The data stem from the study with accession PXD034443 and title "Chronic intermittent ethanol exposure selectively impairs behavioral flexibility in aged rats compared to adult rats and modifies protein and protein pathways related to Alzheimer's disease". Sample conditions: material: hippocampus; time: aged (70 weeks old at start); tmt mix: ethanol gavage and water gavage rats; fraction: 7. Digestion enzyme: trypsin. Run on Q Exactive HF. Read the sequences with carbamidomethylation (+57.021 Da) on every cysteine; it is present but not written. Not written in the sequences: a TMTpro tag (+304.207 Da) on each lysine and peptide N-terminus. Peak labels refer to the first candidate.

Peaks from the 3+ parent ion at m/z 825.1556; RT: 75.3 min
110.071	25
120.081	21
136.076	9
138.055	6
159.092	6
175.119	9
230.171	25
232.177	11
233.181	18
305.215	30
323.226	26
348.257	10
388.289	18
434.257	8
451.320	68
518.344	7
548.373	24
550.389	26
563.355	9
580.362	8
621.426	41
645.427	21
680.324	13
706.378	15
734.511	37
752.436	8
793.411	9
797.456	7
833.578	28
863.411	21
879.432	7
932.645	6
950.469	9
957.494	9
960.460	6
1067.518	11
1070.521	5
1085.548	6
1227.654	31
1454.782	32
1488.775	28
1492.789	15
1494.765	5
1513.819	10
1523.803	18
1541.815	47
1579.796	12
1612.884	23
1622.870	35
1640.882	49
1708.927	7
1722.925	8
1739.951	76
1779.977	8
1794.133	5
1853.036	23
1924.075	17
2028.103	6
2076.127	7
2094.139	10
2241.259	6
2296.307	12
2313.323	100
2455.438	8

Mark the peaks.
y1 +K (451.320), y2 +V (550.389), y3 +A (621.426), y4 +I (734.511), y5 +V (833.578), y6 +V (932.645), y11 (1794.133), b1 +E (434.257), b3 +MD (680.324), b5 +KD (1227.654), b7 +LN (1454.782), b8 +S (1541.815), b9 +V (1640.882), b10 +V (1739.951), b11 +I (1853.036), b12 +A (1924.075), b8-H2O (1523.803), b9-H2O (1622.870), b10-NH3 (1722.925), a8 (1513.819), a9 (1612.884), tag ion (305.215)

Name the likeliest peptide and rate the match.
1. EMDKDLNSVVIAVK, 0.99

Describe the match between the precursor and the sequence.
m/z (calc) = 825.1554; error = +0.3 ppm.

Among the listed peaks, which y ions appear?
y1, y2, y3, y4, y5, y6 and y11.